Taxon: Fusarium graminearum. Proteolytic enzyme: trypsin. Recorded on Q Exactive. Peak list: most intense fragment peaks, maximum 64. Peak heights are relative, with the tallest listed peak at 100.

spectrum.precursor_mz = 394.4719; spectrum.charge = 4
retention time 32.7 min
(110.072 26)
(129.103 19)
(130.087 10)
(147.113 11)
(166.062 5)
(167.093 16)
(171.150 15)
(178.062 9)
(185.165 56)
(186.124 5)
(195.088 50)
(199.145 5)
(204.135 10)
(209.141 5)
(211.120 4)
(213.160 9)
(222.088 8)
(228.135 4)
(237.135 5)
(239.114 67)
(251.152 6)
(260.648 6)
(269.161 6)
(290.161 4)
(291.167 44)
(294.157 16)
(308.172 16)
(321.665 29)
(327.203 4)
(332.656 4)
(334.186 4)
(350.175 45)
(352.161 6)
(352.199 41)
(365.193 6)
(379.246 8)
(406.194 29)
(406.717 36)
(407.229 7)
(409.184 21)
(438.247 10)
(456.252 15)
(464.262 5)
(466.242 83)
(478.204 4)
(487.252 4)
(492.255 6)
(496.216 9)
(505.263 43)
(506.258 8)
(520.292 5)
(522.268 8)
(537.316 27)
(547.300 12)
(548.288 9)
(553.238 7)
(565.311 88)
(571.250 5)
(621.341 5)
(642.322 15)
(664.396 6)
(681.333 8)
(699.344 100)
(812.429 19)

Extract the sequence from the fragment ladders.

With a charge of 4+, the precursor at m/z 394.4719 amounts to 1573.858 Da as a neutral molecule.

y ladder as read from the C-terminus, with water plus a proton (19.018) as the base:
y1 147.113: +128.095 = K
y2 204.135: +57.022 = G
y3 291.167: +87.032 = S
y4 406.194: +115.027 = D
y5 505.263: +99.069 = V
y6 642.322: +137.059 = H
y7 699.344: +57.022 = G
y8 812.429: +113.085 = L/I
What is left from the last y ion to MH+: 762.44 = an open gap

Here is the b series, read from the N-terminus and starting from a proton (1.007):
b2 239.114: +238.107 = a gap consistent with H + T
b3 352.199: +113.085 = L/I
b4 466.242: +114.043 = N
b5 565.311: +99.069 = V

Across the two ladders, b 565.311 to the complement of y 812.429: 198.13 = possibly V + V

The steps fix <238.107>LNV<198.13>LGHVDSGK, where a mass stands for residues that they leave open. Mass does not tell L from I, so L stands for either.

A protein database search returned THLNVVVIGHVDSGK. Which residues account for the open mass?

TH accounts for the 238.107 gap (calc. 238.107).
VV accounts for the 198.13 gap (calc. 198.137).
Calculated mass 1573.858 Da; observed 1573.858 Da.

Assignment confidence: high
Assignments:
y7+	699.34
b5+	565.31
b4+	466.24
b2+	239.11
internal VI-CO	185.17
y4-NH3++	195.09
y7++	350.18
y3+	291.17
y5+	505.26
b3+	352.20
y8++	406.72
y4+	406.19
y6++	321.67
a5+	537.32
imm(H)	110.07
internal GHVD	409.18
y1-H2O+	129.10
y8+	812.43
internal IGH	308.17
internal GHV	294.16
internal VV-CO	171.15
y9++	456.25
y6+	642.32
b5-H2O+	547.30
y1+	147.11
y2+	204.14
a4+	438.25
y1-NH3+	130.09
internal VI	213.16
b5-NH3+	548.29
y7-H2O+	681.33
internal HLN	365.19
internal HL	251.15
internal HVD	352.16
internal VV	199.15
y2-H2O+	186.12
internal HV	237.14
internal HLNV	464.26
internal HV-CO	209.14
internal LN	228.14
a2+	211.12
internal LNV	327.20
b3-H2O+	334.19
y5-H2O+	487.25